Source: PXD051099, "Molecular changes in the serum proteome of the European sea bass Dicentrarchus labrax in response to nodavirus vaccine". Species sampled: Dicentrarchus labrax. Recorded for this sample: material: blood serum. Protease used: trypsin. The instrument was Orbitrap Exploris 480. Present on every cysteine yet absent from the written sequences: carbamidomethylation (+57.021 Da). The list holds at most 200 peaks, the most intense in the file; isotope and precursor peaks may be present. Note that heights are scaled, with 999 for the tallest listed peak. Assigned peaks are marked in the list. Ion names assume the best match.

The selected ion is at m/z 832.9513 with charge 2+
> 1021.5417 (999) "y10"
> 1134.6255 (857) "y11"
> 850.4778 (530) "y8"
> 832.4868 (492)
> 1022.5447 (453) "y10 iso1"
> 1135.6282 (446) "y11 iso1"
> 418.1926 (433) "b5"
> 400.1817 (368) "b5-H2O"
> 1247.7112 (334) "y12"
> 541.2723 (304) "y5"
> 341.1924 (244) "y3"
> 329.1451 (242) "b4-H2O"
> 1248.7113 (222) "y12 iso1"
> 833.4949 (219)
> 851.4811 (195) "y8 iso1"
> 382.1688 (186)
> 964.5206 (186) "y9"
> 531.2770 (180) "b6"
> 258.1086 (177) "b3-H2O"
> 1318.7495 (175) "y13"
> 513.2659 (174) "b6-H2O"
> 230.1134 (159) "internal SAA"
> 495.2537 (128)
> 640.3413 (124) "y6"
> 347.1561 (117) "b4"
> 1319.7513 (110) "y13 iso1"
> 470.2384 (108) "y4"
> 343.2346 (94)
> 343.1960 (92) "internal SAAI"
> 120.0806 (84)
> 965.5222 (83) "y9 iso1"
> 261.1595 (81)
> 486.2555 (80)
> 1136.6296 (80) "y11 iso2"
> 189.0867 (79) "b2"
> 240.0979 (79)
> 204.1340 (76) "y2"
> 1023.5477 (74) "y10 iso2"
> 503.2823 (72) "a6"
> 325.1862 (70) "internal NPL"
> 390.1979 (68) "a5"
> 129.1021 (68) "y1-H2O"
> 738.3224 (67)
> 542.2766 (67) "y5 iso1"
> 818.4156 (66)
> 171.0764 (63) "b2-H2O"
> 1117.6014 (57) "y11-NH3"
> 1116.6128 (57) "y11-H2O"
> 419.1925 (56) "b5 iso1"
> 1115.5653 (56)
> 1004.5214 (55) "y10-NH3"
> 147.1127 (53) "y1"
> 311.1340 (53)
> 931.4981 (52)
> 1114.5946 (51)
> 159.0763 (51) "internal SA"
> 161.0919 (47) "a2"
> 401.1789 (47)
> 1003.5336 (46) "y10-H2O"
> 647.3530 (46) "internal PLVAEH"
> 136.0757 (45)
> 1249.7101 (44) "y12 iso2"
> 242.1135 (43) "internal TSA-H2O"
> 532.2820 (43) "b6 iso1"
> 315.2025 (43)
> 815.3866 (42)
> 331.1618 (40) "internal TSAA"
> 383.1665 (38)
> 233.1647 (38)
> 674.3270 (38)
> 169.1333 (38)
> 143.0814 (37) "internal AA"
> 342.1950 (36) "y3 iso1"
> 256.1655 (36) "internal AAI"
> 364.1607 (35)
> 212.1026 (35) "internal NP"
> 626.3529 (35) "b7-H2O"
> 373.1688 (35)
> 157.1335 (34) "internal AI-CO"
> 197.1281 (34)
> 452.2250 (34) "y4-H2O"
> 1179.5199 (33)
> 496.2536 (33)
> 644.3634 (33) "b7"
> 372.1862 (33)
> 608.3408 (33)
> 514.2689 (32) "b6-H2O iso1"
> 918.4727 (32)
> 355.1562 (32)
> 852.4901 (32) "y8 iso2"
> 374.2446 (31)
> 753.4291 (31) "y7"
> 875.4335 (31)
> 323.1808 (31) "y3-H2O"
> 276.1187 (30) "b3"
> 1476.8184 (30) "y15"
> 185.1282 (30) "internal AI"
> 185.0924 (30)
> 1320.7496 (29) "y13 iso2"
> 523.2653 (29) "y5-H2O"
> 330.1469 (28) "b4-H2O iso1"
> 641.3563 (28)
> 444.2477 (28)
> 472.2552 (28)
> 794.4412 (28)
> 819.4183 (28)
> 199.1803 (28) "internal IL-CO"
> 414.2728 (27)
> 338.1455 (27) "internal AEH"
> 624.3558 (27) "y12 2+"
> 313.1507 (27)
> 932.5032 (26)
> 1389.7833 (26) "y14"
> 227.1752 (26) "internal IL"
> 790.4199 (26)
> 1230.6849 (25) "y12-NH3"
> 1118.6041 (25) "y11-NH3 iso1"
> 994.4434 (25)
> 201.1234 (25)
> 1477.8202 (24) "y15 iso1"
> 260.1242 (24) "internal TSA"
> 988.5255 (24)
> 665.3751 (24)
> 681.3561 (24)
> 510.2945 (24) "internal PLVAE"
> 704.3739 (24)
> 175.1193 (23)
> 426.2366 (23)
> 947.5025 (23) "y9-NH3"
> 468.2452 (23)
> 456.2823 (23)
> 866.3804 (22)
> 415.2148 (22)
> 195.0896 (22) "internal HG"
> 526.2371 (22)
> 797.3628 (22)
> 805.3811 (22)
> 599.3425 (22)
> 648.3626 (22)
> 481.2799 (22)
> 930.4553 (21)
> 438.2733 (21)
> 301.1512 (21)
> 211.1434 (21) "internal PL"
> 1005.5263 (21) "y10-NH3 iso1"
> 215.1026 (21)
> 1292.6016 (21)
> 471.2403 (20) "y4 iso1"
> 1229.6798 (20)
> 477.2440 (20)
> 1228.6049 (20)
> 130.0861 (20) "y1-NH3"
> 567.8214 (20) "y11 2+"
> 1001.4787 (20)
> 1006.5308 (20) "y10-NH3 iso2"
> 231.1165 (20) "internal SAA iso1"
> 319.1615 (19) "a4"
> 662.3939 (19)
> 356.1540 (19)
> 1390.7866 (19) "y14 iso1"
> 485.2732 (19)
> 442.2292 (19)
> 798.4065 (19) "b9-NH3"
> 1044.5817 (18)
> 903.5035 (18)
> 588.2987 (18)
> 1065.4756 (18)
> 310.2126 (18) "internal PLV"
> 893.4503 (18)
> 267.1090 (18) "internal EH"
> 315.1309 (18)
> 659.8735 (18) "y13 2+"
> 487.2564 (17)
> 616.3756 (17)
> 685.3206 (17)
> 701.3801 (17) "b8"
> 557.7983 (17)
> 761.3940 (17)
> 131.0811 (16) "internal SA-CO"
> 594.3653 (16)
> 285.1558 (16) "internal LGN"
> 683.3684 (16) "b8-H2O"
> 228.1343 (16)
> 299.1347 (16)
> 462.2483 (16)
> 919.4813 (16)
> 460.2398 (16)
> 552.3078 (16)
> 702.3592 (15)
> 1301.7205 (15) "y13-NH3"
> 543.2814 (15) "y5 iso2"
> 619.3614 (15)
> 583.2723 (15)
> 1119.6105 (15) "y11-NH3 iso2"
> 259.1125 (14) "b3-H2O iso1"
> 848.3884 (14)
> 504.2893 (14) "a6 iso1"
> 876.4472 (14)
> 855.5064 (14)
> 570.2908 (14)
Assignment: STSAAILGNPLVAEHGK (confident)
Formula: C72H121N21O24
Share of listed intensity explained: 72%
Backbone bonds with an ion: 15 of 16
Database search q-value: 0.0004
Protein: Ba1 globin, like (hbba1, A0A8C4DPK7)
Taxon: Dicentrarchus labrax
Observed mass: 1663.888 Da
Cleavage: one end was not made by the enzyme
Residues whose order the peaks leave open: S1-T2